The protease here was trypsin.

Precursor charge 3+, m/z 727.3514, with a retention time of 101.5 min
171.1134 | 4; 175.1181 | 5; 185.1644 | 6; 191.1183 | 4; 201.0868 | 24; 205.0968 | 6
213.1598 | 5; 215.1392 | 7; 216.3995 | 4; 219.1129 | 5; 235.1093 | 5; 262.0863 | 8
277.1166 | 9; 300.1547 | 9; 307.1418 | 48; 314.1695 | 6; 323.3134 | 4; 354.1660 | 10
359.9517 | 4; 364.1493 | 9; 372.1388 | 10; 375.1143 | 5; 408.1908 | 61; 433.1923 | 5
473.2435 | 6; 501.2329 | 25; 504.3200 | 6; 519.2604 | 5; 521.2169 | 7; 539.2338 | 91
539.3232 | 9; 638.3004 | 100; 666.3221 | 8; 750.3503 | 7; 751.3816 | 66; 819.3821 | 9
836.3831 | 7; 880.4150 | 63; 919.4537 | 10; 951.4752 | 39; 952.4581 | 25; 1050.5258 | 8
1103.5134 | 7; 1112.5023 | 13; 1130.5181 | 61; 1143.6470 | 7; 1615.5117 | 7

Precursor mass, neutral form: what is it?
2179.032 Da, from (m/z − 1.00728) × 3.

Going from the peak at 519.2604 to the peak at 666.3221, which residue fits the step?
The observed gap, 147.0617, agrees with the residue mass of phenylalanine (F), 147.0684.

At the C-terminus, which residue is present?
Lysine, K.

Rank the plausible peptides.
FGISNFTSFEVAEIVMTC[+57.0215]K
Assignment confidence: 99%

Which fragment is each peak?
638.3004 [y5] | 539.2338 [y4] | 751.3816 [y6] | 880.4150 [y7] | 408.1908 [y3] | 1130.5181 [b10] | 307.1418 [y2] | 951.4752 [y8] | 201.0868 [AE internal] | 1112.5023 [b10-H2O] | 277.1166 [FE internal] | 364.1493 [SFE internal] | 300.1547 [EVA internal] | 262.0863 [TC[+57.0215] internal] | 666.3221 [b6] | 1050.5258 [y9] | 750.3503 [b7-NH3] | 836.3831 [b8-H2O] | 521.2169 [y4-H2O] | 205.0968 [b2] | 314.1695 [AEI internal] | 473.2435 [EIVM internal] | 185.1644 [IV-CO internal] | 519.2604 [b5] | 213.1598 [IV internal] | 235.1093 [SF internal] | 171.1134 [GI internal]

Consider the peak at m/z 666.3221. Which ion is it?
m/z 666.3221 is due to b6, that is, the first 6 residues (FGISNF), charge 1+.

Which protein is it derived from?
NADP-dependent oxidoreductase domain-containing protein (SMACR_09251, A0A8S8ZJJ8), residues 183 to 201.